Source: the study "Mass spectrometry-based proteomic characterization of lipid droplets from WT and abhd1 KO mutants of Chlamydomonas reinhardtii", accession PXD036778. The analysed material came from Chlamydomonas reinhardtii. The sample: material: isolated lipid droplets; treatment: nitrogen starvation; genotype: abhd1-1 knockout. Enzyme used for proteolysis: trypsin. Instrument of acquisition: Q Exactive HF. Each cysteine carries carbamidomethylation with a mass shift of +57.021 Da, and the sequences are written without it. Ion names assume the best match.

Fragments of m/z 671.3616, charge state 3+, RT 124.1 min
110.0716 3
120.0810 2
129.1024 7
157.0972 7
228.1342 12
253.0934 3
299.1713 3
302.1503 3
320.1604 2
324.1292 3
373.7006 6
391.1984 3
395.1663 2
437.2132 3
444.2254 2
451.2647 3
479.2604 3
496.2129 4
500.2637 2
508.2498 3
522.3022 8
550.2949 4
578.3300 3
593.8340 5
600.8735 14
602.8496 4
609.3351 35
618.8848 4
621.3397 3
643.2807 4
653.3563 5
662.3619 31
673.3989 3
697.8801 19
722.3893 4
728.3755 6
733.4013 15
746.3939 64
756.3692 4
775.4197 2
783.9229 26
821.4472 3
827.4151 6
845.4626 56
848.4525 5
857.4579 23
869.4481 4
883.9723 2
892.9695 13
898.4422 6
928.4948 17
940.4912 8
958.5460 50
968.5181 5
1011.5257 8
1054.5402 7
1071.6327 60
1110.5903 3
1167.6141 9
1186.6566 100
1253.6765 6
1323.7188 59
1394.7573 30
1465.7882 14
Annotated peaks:
110.0716 → immonium H
120.0810 → immonium F
129.1024 → a2
157.0972 → b2
228.1342 → b3
253.0934 → int(HD)
299.1713 → b4
302.1503 → int(AFT-H2O)
320.1604 → int(AFT)
324.1292 → int(AHD)
373.7006 → y6²⁺
391.1984 → int(AAFT)
395.1663 → int(AAHD)
437.2132 → int(AHDL)
451.2647 → y3
479.2604 → int(HDLL)
522.3022 → y4
593.8340 → y10²⁺
609.3351 → y5
653.3563 → y11-H2O²⁺
662.3619 → y11²⁺
697.8801 → y12²⁺
733.4013 → y13²⁺
746.3939 → y6
783.9229 → y14²⁺
845.4626 → y7
848.4525 → y15-H2O²⁺
857.4579 → y15²⁺
883.9723 → y16-H2O²⁺
892.9695 → y16²⁺
928.4948 → y17²⁺
958.5460 → y8
1054.5402 → b11
1071.6327 → y9
1167.6141 → b12
1186.6566 → y10
1323.7188 → y11
1394.7573 → y12
1465.7882 → y13
Leading candidate: GVAAFTAAHDLLVHSALYR
How sure: 0.99
Runners-up: n/a
Modifications: none | Molecular formula: C92H142N26O25 | Monoisotopic mass: 2011.0639 Da | From protein: Uncharacterized protein (CHLRE_09g405500v5, A0A2K3DF70) | Residues: 188-206 | Neutral mass: 2011.063 Da